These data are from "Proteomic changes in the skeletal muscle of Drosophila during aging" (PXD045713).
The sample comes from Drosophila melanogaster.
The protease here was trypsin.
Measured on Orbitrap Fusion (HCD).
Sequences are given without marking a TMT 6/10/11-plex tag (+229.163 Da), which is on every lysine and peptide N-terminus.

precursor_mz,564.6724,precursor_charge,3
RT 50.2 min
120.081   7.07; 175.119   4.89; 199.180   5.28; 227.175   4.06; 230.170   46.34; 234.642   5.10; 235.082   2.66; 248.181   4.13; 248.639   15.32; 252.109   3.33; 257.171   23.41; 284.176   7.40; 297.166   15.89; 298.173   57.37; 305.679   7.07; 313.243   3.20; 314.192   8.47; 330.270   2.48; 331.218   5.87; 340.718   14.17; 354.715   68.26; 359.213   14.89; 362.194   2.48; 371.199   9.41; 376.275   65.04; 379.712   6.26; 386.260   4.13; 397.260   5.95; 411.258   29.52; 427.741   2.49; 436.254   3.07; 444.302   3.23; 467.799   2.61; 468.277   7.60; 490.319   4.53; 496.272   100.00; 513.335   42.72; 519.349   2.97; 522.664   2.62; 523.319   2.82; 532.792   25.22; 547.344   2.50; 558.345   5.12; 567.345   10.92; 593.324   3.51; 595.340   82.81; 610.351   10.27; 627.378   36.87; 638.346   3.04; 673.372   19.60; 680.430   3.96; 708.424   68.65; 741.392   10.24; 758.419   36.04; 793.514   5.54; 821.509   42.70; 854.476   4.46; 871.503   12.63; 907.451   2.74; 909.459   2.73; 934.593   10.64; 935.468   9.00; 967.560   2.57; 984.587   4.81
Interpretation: EHVLLIMNHK
Estimated confidence: secure, 99%
Precursor error: -0.3 ppm | Share of listed intensity explained: 84% | Backbone bonds with an ion: 9 of 9 | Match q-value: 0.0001 | Organism: Drosophila melanogaster | Observed mass: 1690.995 Da | Residues the ladder does not order: none
Annotated peaks:
496.272 → b2
595.340 → b3
708.424 → b4
354.715 → b4^2
376.275 → y1
298.173 → b3^2
230.170 → intact tag
513.335 → y2
821.509 → b5
627.378 → y3
758.419 → y4
411.258 → b5^2
257.171 → y2^2
248.639 → b2^2
359.213 → b1
871.503 → y5
567.345 → a3
934.593 → b6
610.351 → y3-NH3
741.392 → y4-NH3
371.199 → y4-NH3^2
314.192 → y3^2
468.277 → a2
305.679 → y3-NH3^2
379.712 → y4^2
331.218 → a1
793.514 → a5
199.180 → int LL-CO
984.587 → y6
854.476 → y5-NH3
227.175 → int LL
680.430 → a4
252.109 → int NH
436.254 → y5^2
467.799 → b6^2
967.560 → y6-NH3
427.741 → y5-NH3^2